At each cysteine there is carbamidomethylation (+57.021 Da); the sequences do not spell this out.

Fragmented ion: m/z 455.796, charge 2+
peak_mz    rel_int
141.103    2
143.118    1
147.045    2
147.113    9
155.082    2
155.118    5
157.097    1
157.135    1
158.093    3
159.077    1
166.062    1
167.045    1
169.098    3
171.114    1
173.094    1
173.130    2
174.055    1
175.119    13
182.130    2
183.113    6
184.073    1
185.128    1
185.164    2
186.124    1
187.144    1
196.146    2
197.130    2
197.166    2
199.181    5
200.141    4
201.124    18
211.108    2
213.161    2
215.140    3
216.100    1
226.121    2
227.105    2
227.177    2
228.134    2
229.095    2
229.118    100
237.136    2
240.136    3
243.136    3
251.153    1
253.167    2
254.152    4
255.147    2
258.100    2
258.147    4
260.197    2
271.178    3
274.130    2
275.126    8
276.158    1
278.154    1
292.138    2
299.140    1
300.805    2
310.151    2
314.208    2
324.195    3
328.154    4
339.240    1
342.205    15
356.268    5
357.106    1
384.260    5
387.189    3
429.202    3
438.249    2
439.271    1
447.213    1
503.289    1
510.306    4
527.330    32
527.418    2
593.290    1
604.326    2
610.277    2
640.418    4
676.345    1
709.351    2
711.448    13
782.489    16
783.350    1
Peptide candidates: {"KAAIPAALR": "99%"}
PTMs: none
Formula: C41H75N13O10
Share of listed intensity explained: 30%
Specificity: one end was not made by the enzyme
Ion assignments: 175.119 = y1; 527.330 = y5; 640.418 = y6; 711.448 = y7; 782.489 = y8; 200.141 = b2; 271.178 = b3; 384.260 = b4; 158.093 = y1-NH3; 510.306 = y5-NH3; 182.130 = b2-H2O; 183.113 = b2-NH3; 253.167 = b3-H2O; 254.152 = b3-NH3; 356.268 = a4; 240.136 = internal-PAA

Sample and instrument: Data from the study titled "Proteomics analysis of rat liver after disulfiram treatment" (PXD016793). Species sampled: Rattus norvegicus. Recorded for this sample: strain: Sprague-Dawley; material: liver; treatment: disulfiram; dose: 100 mg/kg body weight; medium: standard diet; time: 12 weeks. The proteins were cleaved with trypsin. Spectra were acquired by HCD fragmentation; the instrument was Q Exactive.